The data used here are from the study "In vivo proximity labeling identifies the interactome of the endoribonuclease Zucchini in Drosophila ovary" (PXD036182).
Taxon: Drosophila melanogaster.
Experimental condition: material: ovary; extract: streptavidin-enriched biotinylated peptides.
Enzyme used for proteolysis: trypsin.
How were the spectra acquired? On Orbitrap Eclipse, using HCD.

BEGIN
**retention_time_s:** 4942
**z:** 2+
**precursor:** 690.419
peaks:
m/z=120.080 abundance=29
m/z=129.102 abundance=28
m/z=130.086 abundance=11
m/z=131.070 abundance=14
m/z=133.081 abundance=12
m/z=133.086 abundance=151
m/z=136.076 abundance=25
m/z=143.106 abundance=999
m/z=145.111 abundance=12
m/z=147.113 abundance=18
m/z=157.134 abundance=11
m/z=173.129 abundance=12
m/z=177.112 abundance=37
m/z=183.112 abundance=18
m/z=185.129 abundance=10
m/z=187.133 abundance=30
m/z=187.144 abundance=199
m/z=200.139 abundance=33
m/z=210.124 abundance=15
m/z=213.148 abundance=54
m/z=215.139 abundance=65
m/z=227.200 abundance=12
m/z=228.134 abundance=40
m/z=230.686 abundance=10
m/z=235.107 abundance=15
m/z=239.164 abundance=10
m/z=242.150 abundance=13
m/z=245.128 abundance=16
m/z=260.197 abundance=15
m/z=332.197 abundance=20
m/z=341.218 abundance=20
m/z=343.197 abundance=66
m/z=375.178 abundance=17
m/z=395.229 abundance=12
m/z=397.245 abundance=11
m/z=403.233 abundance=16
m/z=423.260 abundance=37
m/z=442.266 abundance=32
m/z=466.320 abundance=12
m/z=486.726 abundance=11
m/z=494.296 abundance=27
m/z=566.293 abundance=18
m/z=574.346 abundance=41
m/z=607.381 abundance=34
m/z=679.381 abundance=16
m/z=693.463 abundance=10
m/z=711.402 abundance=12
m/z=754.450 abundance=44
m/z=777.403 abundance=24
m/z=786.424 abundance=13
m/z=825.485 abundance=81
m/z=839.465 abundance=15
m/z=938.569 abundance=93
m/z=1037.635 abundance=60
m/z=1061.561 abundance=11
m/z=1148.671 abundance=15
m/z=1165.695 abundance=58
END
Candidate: TIQVIAFLAYLK
Estimated probability: 99%
Mods: none
Formula: C68H110N14O16
Calculated monoisotopic mass: 1378.8224 Da
Explained intensity: 36%
Cleavages seen: 10 of 11
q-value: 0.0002
Source protein: SWI/SNF-related matrix-associated actin-dependent regulator of chromatin subfamily A containing DEAD/H box 1 homolog (Etl1, Q9VL72)
Position in protein: 321-332
Taxon: Drosophila melanogaster
Precursor neutral mass: 1378.823 Da
Residues whose order the peaks leave open: T1-I2
Matched peaks: imm F (120.080); y(1)-H2O (129.102); y(1)-NH3 (130.086); imm Y (136.076); y(1) (147.113); a(2) (187.144); b(2) (215.139); y(2) (260.197); int(IAF) (332.197); int(IQV) (341.218); b(3) (343.197); int(AFLA) (403.233); y(3) (423.260); b(4) (442.266); y(4) (494.296); y(5) (607.381); y(6) (754.450); y(7) (825.485); y(8) (938.569); y(9) (1037.635); y(10)-NH3 (1148.671); y(10) (1165.695)